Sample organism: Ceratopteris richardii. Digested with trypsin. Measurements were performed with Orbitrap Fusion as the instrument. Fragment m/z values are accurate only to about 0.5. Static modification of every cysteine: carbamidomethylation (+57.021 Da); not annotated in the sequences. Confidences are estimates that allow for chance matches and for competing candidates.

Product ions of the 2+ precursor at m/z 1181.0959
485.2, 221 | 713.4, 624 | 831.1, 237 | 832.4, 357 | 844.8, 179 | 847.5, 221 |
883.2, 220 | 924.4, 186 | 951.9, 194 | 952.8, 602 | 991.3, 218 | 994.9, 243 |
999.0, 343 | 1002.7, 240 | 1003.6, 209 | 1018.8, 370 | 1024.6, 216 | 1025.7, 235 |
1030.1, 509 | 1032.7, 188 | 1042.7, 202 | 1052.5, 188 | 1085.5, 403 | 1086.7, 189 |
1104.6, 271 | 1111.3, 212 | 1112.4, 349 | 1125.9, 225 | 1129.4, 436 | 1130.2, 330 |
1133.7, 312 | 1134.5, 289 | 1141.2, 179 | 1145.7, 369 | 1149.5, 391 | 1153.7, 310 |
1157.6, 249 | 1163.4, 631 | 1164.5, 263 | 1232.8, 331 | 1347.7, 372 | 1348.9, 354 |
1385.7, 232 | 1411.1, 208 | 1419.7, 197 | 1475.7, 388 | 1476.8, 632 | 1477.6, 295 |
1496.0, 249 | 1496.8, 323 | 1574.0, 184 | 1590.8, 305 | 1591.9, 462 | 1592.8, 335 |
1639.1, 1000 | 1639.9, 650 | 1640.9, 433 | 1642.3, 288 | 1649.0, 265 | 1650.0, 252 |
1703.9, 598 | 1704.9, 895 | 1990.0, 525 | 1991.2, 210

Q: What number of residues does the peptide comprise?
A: Peptide length = 23 residues.

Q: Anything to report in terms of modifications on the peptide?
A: No, nothing to report.

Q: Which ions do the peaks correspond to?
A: y4 485.2, y6 713.4, y10 1085.5, y11 1232.8, y12 1347.7, y14 1475.7, y15 1590.8, y16 1703.9, b12 1129.4, b20 1990.0, y10 iso1 1086.7, y12 iso1 1348.9, b20 iso1 1991.2

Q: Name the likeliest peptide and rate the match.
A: SDLASAIIDGADFSDAVLDLPQK
Probability: 99%
Runners-up: nothing close

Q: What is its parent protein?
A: Thylakoid lumenal protein TL20.3, chloroplastic (KP509_20G040100, A0A8T2SHX8), residues 208 to 230.

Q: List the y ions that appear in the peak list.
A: y4, y6, y10, y11, y12, y14, y15 and y16.